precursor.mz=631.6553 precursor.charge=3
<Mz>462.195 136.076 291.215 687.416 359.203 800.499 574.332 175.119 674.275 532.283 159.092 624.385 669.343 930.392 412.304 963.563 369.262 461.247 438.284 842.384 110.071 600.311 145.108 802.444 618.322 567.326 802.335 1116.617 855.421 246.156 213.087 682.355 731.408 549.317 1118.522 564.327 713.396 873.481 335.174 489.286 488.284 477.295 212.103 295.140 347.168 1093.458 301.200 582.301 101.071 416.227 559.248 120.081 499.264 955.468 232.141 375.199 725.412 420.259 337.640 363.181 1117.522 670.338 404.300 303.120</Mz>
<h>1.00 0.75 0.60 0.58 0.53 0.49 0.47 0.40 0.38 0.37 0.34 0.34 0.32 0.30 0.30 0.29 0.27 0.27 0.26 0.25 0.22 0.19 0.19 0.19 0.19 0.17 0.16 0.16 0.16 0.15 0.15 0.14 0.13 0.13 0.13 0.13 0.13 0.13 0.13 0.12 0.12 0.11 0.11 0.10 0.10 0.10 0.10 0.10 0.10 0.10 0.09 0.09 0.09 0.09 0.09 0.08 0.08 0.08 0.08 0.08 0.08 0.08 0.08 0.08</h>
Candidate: [iTRAQ4plex]-SDDPDQQYLILNTAR (almost certain)
Elemental formula: C78[13C]3H129N22[15N]O29 | Monoisotopic mass: 1891.9398 Da | Share of listed intensity explained: 44% | Cleavages seen: 13 of 14 | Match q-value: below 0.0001 | Taxon: Mus musculus | Neutral mass: 1891.944 Da
Annotated peaks:
* 175.119 = y1
* 246.156 = y2
* 461.247 = y4
* 574.332 = y5
* 687.416 = y6
* 800.499 = y7
* 963.563 = y8
* 232.141 = b1
* 347.168 = b2
* 462.195 = b3
* 559.248 = b4
* 674.275 = b5
* 802.335 = b6
* 930.392 = b7
* 1093.458 = b8
* 213.087 = int DP
* 101.071 = imm. Q
* 136.076 = imm. Y
* 145.108 = cleaved tag

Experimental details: The sample was obtained from Mus musculus. Recorded for this sample: material: sperm; itraq mix: Cmtm4 knockout and wild type. Protein digestion was performed with trypsin. Instrument | Q Exactive.